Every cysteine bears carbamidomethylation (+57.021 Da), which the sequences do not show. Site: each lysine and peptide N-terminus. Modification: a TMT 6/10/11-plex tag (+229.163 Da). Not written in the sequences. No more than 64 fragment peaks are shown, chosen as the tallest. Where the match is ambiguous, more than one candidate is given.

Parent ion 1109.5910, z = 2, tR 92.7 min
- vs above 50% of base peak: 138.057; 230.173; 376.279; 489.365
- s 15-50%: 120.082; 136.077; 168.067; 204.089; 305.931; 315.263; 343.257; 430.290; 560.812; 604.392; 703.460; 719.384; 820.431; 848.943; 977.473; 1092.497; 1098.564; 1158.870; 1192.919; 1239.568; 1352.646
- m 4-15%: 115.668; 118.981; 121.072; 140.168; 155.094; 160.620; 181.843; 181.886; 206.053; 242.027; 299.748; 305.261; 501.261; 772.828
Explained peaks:
120.08 → Imm-F
136.08 → Imm-Y
230.17 → tag ion
315.26 → a1
343.26 → b1
376.28 → y1
430.29 → b2
489.37 → y2
604.39 → y3
703.46 → y4
719.38 → b5
977.47 → b7
1092.50 → b8
1239.57 → b9
1352.65 → b10
Peptide call: LSSSDEEDFLYVDIK
Confidence in the match: firm, 99%
Could also be: none close
Modifications: only the fixed ones
Elemental formula: C94[13C]8H158N18[15N]2O34
Precursor error: +9.7 ppm
Share of listed intensity explained: 52%
Bond coverage: 11 of 14
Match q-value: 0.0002
Measured neutral mass: 2217.167 Da
Order not shown by the fragments: S3-D5

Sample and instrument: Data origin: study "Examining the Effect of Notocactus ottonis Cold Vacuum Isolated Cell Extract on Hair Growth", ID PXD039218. Experimental condition: organism: Mus musculus; material: skin; treatment: vehicle (propylene glycol, ethanol, water); time: 1 week; fraction: 4. Protein cleavage by trypsin. MS/MS on Q Exactive, fragmentation by HCD.